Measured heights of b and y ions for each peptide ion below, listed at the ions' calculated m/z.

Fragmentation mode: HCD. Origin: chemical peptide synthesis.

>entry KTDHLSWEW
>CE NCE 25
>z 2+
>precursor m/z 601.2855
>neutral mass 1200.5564
Peak m/z,Abund,Ion
205.10,668,y1
230.15,16,b2
334.14,124,y2
345.18,29,b3
434.72,80,b7 2+
482.24,108,b4
499.24,829,b8 2+
520.22,55,y3
595.32,317,b5
607.25,58,y4
682.35,157,b6
720.34,30,y5
857.39,33,y6
868.43,402,b7
997.47,999,b8
1073.47,63,y8

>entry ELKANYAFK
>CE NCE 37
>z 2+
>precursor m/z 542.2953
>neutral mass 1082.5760
Peak m/z,Abund,Ion
147.11,896,y1
243.13,43,b2
294.18,846,y2
365.22,317,y3
371.23,18,b3
421.23,267,y7 2+
442.27,52,b4
477.77,59,y8 2+
528.28,243,y4
556.31,49,b5
642.32,294,y5
713.36,999,y6
719.37,68,b6
790.41,42,b7
841.46,466,y7
937.48,16,b8
954.54,21,y8

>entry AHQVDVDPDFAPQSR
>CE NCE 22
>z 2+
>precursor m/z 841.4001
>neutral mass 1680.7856
Peak m/z,Abund,Ion
175.12,20,y1
209.10,482,b2
337.16,348,b3
436.23,246,b4
487.26,228,y4
551.26,172,b5
558.30,118,y5
650.33,308,b6
705.37,118,y6
737.35,199,y13 2+
765.35,750,b7
805.88,114,y14 2+
917.45,999,y8
977.43,92,b9
1032.47,383,y9
1124.50,87,b10
1131.54,170,y10
1195.54,175,b11
1246.57,384,y11
1345.64,330,y12
1473.70,383,y13
1507.68,17,b14

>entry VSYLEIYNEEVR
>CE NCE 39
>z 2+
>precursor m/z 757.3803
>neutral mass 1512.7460
Peak m/z,Abund,Ion
175.12,582,y1
187.11,206,b2
274.19,716,y2
350.17,143,b3
403.23,256,y3
463.26,30,b4
532.27,138,y4
592.30,16,b5
646.32,361,y5
809.38,999,y6
922.46,886,y7
1051.51,992,y8
1164.59,459,y9
1327.65,119,y10
1414.68,86,y11

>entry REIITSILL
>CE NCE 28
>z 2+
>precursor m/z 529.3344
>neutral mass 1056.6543
Peak m/z,Abund,Ion
132.10,93,y1
245.19,276,y2
350.70,20,b6 2+
358.27,5,y3
399.24,9,b3
407.25,34,b7 2+
463.79,6,b8 2+
512.32,26,b4
613.37,31,b5
700.40,317,b6
813.48,999,b7
926.57,223,b8

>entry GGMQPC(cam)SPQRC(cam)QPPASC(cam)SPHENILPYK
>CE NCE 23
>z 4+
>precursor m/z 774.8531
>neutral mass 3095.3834
Peak m/z,Abund,Ion
147.11,15,y1
246.09,107,b3
310.18,5,y2
374.15,167,b4
407.23,65,y3
471.20,12,b5
520.31,6,y4
538.26,6,y14 3+
550.24,5,b10 2+
555.80,12,y9 2+
570.62,78,y15 3+
630.26,9,b11 2+
631.23,10,b6
694.29,68,b12 2+
718.26,15,b7
718.68,12,y18 3+
722.85,9,y12 2+
742.81,23,b13 2+
758.37,7,y13 2+
761.36,10,y19 3+
793.72,79,y20 3+
806.89,66,y14 2+
822.73,52,y21 3+
855.42,199,y15 2+
876.07,37,y22 3+
897.39,10,b24 3+
908.42,999,y23 3+
951.11,19,y24 3+
1110.59,12,y9

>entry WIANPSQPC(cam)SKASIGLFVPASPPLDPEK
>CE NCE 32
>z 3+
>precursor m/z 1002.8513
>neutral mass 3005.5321
Peak m/z,Abund,Ion
147.11,48,y1
187.11,13,y3 2+
300.17,315,b2
371.21,129,b3
373.21,360,y3
398.22,31,y7 2+
441.73,14,y8 2+
485.25,156,b4
488.24,80,y4
525.78,88,y10 2+
575.31,14,y11 2+
582.30,17,b5
669.34,40,b6
698.37,108,y6
714.34,20,b13 2+
795.42,679,y7
797.39,138,b7
799.39,29,b15 2+
855.94,22,b16 2+
882.46,219,y8
953.49,78,y9
1050.55,999,y10
1105.58,35,y21 2+
1149.61,103,y11
1261.65,33,y24 2+
1296.68,73,y12
1409.77,25,y13
1466.79,55,y14

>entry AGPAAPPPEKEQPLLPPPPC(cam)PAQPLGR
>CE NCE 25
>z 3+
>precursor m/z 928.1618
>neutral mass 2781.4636
Peak m/z,Abund,Ion
175.12,10,y1
226.12,57,b3
297.16,84,b4
368.19,309,b5
442.28,16,y4
465.25,46,b6
498.26,8,y9 2+
546.78,165,y10 2+
562.30,9,b7
587.30,16,b12 2+
595.31,97,y11 2+
635.82,13,b13 2+
643.84,999,y12 2+
692.37,38,b14 2+
700.38,18,y13 2+
738.43,15,y7
748.91,60,b15 2+
797.44,12,b16 2+
805.45,12,y15 2+
995.51,24,y9
1045.53,11,b11
1092.56,67,y10
1159.62,16,y21 2+
1173.59,27,b12
1189.61,104,y11
1208.15,102,y22 2+
1286.67,295,y12
1383.73,13,b14
1399.75,15,y13
1496.81,165,b15
1609.89,7,y15

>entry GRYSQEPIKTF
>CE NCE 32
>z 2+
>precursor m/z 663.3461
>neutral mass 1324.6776
Peak m/z,Abund,Ion
166.09,115,y1
214.13,33,b2
267.13,202,y2
361.17,65,b6 2+
395.23,228,y3
409.69,157,b7 2+
464.23,39,b4
580.81,462,b10 2+
592.28,112,b5
605.37,69,y5
721.33,736,b6
818.38,103,b7
931.46,999,b8
949.50,55,y8
1059.56,346,b9

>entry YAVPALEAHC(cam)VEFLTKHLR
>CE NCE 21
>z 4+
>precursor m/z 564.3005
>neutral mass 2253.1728
Peak m/z,Abund,Ion
175.12,2,y1
213.13,2,y3 2+
235.11,226,b2
327.71,1,y5 2+
334.18,90,b3
425.26,4,y3
431.23,1,b4
457.78,7,y7 2+
480.59,2,y11 3+
502.27,1,b5
504.27,6,y12 3+
547.28,3,y13 3+
571.84,2,y9 2+
584.98,9,y14 3+
608.66,17,y15 3+
615.35,1,b6
641.01,999,y16 3+
651.85,5,y10 2+
654.40,4,y5
670.82,1,b12 2+
674.03,247,y17 3+
697.71,51,y18 3+
720.38,8,y11 2+
755.90,5,y12 2+
820.42,6,y13 2+
876.96,6,y14 2+
912.48,4,y15 2+
961.01,5,y16 2+

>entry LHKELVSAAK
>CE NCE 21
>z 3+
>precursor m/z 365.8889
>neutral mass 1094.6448
Peak m/z,Abund,Ion
147.11,118,y1
188.61,58,y4 2+
218.15,114,y2
238.15,54,y5 2+
251.15,146,b2
254.65,28,b4 2+
289.19,94,y3
311.19,144,b5 2+
360.72,323,b6 2+
376.22,999,y4
379.25,24,b3
404.24,28,b7 2+
423.26,181,y8 2+
439.76,44,b8 2+
475.28,264,b9 2+
475.29,264,y5
491.79,770,y9 2+
508.29,84,b4
588.37,30,y6
621.37,124,b5
717.41,60,y7
720.44,33,b6
845.51,8,y8

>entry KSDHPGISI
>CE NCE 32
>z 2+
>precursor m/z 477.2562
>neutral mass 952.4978
Peak m/z,Abund,Ion
110.07,80,immonium H
132.10,368,y1
216.13,15,b2
219.13,999,y2
234.61,14,b4 2+
283.14,39,b5 2+
311.65,474,b6 2+
331.16,73,b3
332.22,42,y3
368.19,208,b7 2+
411.71,274,b8 2+
468.22,998,b4
486.29,654,y5
565.27,34,b5
622.29,377,b6
735.38,557,b7
738.38,44,y7
822.41,193,b8
825.41,321,y8